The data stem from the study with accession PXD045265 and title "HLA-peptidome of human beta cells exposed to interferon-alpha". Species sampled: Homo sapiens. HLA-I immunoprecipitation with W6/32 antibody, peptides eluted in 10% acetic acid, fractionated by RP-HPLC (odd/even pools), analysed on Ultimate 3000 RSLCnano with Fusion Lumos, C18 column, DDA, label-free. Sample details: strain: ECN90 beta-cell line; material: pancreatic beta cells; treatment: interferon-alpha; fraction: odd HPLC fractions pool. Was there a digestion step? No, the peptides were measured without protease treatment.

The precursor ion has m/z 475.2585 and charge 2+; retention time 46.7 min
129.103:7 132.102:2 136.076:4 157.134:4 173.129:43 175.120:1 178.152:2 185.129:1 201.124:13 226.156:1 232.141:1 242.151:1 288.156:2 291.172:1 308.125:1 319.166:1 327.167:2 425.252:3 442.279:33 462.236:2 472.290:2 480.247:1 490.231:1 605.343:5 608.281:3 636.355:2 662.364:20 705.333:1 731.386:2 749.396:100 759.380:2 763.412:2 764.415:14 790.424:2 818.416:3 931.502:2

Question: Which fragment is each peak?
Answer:
136.076  imm. Y
173.129  a2
175.120  y1
201.124  b2
232.141  y2
288.156  b3
308.125  internal-SGY
327.167  b4-H2O
425.252  y4-NH3
442.279  y4
490.231  b5-H2O
605.343  y5
662.364  y6
731.386  y7-H2O
749.396  y7

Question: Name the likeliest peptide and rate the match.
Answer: SLSGYPLGR
ID confidence: secure, 99%

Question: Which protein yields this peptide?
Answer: Pleckstrin homology-like domain family B member 2 (PHLDB2, Q86SQ0), residues 117 to 125.

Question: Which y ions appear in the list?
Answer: y1, y2, y4, y5, y6 and y7.